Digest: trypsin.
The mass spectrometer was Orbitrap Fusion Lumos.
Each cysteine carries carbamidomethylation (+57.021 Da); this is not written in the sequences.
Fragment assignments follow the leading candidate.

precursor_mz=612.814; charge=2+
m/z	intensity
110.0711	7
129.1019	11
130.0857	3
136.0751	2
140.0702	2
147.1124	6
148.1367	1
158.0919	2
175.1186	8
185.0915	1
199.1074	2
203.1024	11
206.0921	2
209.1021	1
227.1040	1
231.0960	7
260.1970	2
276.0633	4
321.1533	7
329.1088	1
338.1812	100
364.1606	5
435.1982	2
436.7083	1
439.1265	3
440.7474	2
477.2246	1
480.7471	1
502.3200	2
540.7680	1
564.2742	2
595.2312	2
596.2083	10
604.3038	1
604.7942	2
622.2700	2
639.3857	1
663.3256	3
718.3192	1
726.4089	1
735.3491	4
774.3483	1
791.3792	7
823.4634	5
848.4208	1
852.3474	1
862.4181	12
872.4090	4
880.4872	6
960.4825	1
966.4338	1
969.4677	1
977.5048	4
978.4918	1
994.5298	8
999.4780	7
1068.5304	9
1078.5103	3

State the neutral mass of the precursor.
Take the m/z, subtract 1.00728, multiply what remains by 2, and you get 1223.613 Da.

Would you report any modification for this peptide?
No, none to report.

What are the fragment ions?
mz,ion
147.1124,y1 +K
260.1970,y2 +L
502.3200,y4 +EL
639.3857,y5 +H
726.4089,y6 +S
823.4634,y7 +P
880.4872,y8 +G
440.7474,y8^2
994.5298,y9 +N
231.0960,b2 +TE
852.3474,b8
1078.5103,b10 +LL
129.1019,y1-H2O
130.0857,y1-NH3
977.5048,y9-NH3
203.1024,a2
604.3038,precursor-NH3^2
564.2742,internal-PSHEL
110.0711,immonium H

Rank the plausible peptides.
TENGPSHELLK (firm)

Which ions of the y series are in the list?
y1, y2, y4, y5, y6, y7, y8 and y9.

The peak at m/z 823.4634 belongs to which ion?
The peak at m/z 823.4634 is assigned to y7, which represents the last 7 residues (PSHELLK), charge 1+.

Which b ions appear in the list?
b2, b8 and b10.

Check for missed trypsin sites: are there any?
The peptide contains none.